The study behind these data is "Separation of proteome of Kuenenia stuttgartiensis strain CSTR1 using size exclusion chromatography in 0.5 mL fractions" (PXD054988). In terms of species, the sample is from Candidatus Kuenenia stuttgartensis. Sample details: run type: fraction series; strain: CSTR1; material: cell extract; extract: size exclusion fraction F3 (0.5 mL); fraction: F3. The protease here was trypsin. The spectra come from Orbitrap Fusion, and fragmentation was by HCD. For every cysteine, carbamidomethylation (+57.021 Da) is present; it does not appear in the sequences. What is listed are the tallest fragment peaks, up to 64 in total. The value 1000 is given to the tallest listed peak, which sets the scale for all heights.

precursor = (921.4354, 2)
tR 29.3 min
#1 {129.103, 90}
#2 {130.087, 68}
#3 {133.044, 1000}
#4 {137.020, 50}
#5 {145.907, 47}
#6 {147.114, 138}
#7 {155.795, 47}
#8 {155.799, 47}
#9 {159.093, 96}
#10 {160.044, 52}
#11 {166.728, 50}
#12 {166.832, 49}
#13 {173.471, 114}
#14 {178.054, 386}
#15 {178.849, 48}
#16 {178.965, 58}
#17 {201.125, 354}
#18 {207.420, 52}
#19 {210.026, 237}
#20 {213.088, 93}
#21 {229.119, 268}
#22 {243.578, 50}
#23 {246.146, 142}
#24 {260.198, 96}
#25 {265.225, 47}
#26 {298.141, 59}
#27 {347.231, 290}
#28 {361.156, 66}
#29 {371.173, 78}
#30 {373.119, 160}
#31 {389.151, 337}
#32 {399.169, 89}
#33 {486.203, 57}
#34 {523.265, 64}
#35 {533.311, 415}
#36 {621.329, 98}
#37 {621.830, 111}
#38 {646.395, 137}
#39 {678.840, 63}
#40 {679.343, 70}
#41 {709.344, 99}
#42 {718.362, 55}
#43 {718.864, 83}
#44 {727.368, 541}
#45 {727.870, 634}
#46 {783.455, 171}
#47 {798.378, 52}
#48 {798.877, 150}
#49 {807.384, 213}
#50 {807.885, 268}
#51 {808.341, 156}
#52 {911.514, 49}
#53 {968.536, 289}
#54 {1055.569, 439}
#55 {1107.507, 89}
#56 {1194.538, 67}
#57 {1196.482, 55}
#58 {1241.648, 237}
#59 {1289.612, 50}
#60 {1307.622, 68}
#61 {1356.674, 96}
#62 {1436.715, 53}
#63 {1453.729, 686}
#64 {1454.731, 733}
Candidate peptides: {"DLCPDWSGQHIWSLK": "99%"}
Mods: only the fixed ones | Elemental formula: C83H120N22O24S | Monoisotopic mass: 1840.8567 Da | Mass error: -0.2 ppm | Bonds covered: 13 of 14 | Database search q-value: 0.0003 | Observed mass: 1840.856 Da
Explained peaks: imm. C(cam) (133.044) | y12+i (1454.731) | y12 (1453.729) | y12²⁺+i (727.870) | y12²⁺ (727.368) | y9 (1055.569) | y4 (533.311) | a2 (201.125) | b3 (389.151) | y3 (347.231) | y8 (968.536) | b2 (229.119) | y13²⁺+i (807.885) | y10 (1241.648) | y13²⁺ (807.384) | y6 (783.455) | int CPD (373.119) | y13-NH3²⁺ (798.877) | y1 (147.114) | y5 (646.395) | y10²⁺+i (621.830) | y10²⁺ (621.329) | y11 (1356.674) | y2 (260.198) | imm. W (159.093) | int PD (213.088) | y1-H2O (129.103) | int PDW (399.169) | y12-H2O²⁺+i (718.864) | y11²⁺+i (679.343) | y1-NH3 (130.087) | a3 (361.156) | y11²⁺ (678.840) | b4 (486.203) | b10 (1196.482) | y12-H2O²⁺ (718.362) | y12-NH3 (1436.715) | y13-H2O²⁺ (798.378) | y7 (911.514)